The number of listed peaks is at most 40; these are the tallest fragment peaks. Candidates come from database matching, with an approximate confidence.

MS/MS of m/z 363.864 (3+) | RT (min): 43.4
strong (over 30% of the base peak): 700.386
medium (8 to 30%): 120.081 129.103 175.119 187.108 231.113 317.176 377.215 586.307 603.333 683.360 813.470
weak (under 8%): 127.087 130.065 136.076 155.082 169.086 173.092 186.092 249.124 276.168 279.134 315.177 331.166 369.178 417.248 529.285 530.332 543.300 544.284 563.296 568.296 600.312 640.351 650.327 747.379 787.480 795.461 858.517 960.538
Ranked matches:
1) EFLPGTRNR (confidence 0.99)
Modifications: none
Formula: C47H76N16O14
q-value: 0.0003
Species: Homo sapiens
Order not fixed by the main ion series: G5-N8
Ion assignments: 700.386 -> y6 | 683.360 -> y6-NH3 | 603.333 -> y5 | 586.307 -> y5-NH3 | 813.470 -> y7 | 120.081 -> immonium F | 175.119 -> y1 | 249.124 -> a2 | 795.461 -> y7-H2O | 960.538 -> y8 | 155.082 -> int PG | 315.177 -> int GTR | 529.285 -> y4-NH3 | 127.087 -> int PG-CO

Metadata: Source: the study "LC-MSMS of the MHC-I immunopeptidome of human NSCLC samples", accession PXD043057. Source species: Homo sapiens. Conditions of this sample: material: lung tumor tissue; clinical group: non-small cell lung carcinoma; extract: MHC class I immunoprecipitation (W6/32), eluted peptides. The peptides were measured without protease digestion. The instrument used was orbitrap.